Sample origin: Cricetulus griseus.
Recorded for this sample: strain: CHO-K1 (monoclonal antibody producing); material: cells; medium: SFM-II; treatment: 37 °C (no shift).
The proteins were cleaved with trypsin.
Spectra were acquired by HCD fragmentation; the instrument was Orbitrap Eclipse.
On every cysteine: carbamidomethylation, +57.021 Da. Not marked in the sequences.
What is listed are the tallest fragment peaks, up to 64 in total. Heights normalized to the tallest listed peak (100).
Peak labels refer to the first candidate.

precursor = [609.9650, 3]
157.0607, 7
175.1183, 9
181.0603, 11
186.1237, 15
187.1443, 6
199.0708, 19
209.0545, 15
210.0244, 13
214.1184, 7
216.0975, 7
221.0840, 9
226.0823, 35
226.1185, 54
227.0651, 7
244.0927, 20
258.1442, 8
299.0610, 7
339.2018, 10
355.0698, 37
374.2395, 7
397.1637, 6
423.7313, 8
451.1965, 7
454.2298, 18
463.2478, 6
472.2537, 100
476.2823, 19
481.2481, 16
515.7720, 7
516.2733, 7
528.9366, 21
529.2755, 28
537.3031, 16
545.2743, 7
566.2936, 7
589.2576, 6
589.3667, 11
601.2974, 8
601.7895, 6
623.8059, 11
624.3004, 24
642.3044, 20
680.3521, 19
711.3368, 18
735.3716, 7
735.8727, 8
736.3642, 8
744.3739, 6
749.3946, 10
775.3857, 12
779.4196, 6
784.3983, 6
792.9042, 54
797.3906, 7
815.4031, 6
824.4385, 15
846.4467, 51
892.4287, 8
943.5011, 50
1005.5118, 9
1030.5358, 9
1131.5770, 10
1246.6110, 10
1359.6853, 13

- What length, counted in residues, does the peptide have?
  Residues: 17.

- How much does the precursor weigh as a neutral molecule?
  A neutral mass of 1826.873 Da follows from (m/z − 1.00728) × 3.

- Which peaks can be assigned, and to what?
  476.2823 (y5), 589.3667 (y6 +L), 749.3946 (y7 +C), 846.4467 (y8 +P), 423.7313 (y8^2), 943.5011 (y9 +P), 472.2537 (y9^2), 1030.5358 (y10 +S), 515.7720 (y10^2), 1131.5770 (y11 +T), 566.2936 (y11^2), 1246.6110 (y12 +D), 623.8059 (y12^2), 1359.6853 (y13 +L), 680.3521 (y13^2), 744.3739 (y14^2 +Q), 792.9042 (y15^2 +P), 528.9366 (y15^3), 244.0927 (b2 +EN), 463.2478 (y9-H2O^2), 735.3716 (y14-H2O^2), 735.8727 (y14-NH3^2), 784.3983 (y15-NH3^2), 226.0823 (b2-H2O), 227.0651 (b2-NH3), 451.1965 (b4-H2O), 216.0975 (a2), 226.1185 (int. PQ), 339.2018 (int. PQL), 454.2298 (int. PQLD), 642.3044 (int. PQLDTS), 516.2733 (y10^2 M+1), 529.2755 (y15^3 M+1)

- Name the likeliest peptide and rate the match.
  ENPQLDTSPPCLGGSKK, probability 99%